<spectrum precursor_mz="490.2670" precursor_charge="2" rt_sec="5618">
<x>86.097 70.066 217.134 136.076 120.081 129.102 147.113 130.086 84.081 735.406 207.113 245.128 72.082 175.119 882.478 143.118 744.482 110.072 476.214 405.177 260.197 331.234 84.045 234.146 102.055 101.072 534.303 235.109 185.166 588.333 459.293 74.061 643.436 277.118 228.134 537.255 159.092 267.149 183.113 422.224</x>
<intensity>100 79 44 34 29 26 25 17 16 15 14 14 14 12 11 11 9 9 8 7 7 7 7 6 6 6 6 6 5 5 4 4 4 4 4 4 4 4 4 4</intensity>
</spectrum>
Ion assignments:
147.11	y1
260.20	y2
331.23	y3
459.29	y4
588.33	y5
735.41	y6
882.48	y7
245.13	b2
129.10	y1-18
130.09	y1-17
217.13	a2
277.12	int FE
405.18	int FEQ
476.21	int FEQA
70.07	imm. P
84.05	imm. E-18
84.08	imm. K-17
86.10	imm. L/I
101.07	imm. Q
102.06	imm. E
120.08	imm. F
Candidate: PFFEQALK
ID confidence: secure
Theoretical neutral mass: 978.5175 Da
Error: +2.0 ppm
Matched intensity: 73%
Cleavages seen: 7 of 7
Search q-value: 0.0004
Protein's organism: Caenorhabditis elegans
Measured neutral mass: 978.519 Da

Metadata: Organisms in this study: Caenorhabditis elegans and Homo sapiens. Proteins were cut into peptides with trypsin. Instrument: Q Exactive HF; fragmentation: HCD.